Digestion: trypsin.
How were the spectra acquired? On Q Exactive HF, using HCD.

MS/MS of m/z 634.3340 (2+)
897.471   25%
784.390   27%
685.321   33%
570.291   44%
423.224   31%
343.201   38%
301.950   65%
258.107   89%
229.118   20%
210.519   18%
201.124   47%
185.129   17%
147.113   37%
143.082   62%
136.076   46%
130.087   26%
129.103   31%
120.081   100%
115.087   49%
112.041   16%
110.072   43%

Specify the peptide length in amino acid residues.
Residues: 11.

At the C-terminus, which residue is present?
K (lysine).

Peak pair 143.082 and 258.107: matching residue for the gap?
A difference of 115.025 is observed; it matches aspartate (D), residue mass 115.027.

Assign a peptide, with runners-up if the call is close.
1) AADILVN(+0.98)FFEK (99%)

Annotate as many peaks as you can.
147.113 [y1+ +K] | 423.224 [y3+ +FE] | 570.291 [y4+ +F] | 685.321 [y5+ +N(+0.98)] | 784.390 [y6+ +V] | 897.471 [y7+ +L] | 143.082 [b2+ +AA] | 258.107 [b3+ +D] | 129.103 [y1-H2O+] | 130.087 [y1-NH3+] | 115.087 [a2+] | 201.124 [DI-CO internal] | 229.118 [DI internal] | 120.081 [F immonium]

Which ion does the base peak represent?
You are looking at F immonium at m/z 120.081, which corresponds to the immonium ion of phenylalanine.

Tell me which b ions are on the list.
b2 and b3.

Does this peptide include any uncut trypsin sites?
No.